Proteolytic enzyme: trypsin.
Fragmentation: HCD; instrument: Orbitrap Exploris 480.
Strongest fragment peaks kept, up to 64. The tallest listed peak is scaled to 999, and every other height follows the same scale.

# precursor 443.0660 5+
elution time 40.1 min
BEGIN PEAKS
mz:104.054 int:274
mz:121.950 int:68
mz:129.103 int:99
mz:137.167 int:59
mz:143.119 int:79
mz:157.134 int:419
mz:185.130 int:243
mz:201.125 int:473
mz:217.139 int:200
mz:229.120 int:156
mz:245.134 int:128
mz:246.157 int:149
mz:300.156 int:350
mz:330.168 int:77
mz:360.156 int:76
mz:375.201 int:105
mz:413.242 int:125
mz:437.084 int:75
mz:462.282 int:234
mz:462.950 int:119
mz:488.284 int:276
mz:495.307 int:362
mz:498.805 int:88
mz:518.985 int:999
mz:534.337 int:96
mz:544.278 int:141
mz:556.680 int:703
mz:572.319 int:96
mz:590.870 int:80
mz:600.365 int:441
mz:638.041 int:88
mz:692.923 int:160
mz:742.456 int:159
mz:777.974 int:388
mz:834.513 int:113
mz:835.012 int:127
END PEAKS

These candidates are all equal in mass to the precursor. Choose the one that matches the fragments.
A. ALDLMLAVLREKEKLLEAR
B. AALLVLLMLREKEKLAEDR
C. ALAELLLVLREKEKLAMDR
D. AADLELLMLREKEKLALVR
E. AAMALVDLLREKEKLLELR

The answer is A. Per candidate, the matched b and y ions number 16 for A, 0 for B, 1 for C, 0 for D and 0 for E.

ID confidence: very strong
Interpreted peaks:
imm M 104.054
a2+ 157.134
b2+ 185.130
LD-CO internal 201.125
LM-CO internal 217.139
LD internal 229.120
LM internal 245.134
y2+ 246.157
b3+ 300.156
y3+ 375.201
b4+ 413.242
y11+++ 462.282
y4+ 488.284
y12+++ 495.307
y13+++ 518.985
b5+ 544.278
y14+++ 556.680
y15+++ 600.365
y11++ 692.923
y12++ 742.456
y13++ 777.974
y14++ 834.513
y14++ isotope 835.012